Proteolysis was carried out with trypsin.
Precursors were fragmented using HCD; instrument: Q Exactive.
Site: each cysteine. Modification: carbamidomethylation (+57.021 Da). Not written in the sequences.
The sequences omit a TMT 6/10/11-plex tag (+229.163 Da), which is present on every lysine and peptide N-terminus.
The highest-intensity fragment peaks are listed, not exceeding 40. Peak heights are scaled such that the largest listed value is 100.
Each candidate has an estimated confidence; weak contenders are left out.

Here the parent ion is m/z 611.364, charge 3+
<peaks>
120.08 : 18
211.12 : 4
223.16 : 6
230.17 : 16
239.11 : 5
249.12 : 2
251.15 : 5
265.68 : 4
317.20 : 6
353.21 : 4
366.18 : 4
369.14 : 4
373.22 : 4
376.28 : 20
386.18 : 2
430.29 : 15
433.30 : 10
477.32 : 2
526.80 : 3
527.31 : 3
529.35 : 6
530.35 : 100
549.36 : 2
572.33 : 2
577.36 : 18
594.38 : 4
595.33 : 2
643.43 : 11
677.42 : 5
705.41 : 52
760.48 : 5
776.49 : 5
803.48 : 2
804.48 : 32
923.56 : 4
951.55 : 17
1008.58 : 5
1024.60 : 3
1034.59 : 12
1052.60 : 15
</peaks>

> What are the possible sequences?
SIFQVFTHLPGK - 99%

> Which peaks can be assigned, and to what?
y1 376.28; y2 433.30; y3 530.35; y3++ 265.68; y4 643.43; b1 317.20; b2 430.29; b3 577.36; b4 705.41; b5 804.48; b6 951.55; b7 1052.60; b8++ 595.33; b7-H2O 1034.59; a3 549.36; a4 677.42; a5 776.49; a6 923.56; a7 1024.60; internal TH-CO 211.12; internal HL-CO 223.16; internal TH 239.11; internal FT 249.12; internal HL 251.15; internal FTH 386.18; immonium F 120.08; whole tag 230.17

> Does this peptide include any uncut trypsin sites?
No missed sites.

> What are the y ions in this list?
y1, y2, y3 and y4.

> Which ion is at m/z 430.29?
m/z 430.29 is assigned as b2, that is, the first 2 residues (SI), charge 1+.